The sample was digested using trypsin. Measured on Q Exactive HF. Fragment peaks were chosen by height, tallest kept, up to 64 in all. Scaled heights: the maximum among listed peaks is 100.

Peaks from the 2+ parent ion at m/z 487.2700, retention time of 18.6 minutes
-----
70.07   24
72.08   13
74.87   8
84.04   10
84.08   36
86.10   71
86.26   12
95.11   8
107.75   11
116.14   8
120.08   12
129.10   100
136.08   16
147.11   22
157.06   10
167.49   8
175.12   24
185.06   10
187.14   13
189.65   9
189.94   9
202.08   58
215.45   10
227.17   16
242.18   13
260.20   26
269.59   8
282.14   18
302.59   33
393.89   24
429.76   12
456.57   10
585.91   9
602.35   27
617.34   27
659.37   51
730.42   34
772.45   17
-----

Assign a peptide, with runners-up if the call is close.
SNLGPSGTLK
Certainty: very strong

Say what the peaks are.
[(70.07, "imm. P"), (84.08, "imm. K-NH3"), (86.10, "imm. L/I"), (129.10, "y1-H2O"), (147.11, "y1"), (185.06, "b2-NH3"), (202.08, "b2"), (242.18, "y2-H2O"), (260.20, "y2"), (602.35, "y6"), (659.37, "y7"), (772.45, "y8")]

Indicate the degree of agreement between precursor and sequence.
+1.5 ppm, based on a calculated m/z of 487.2693.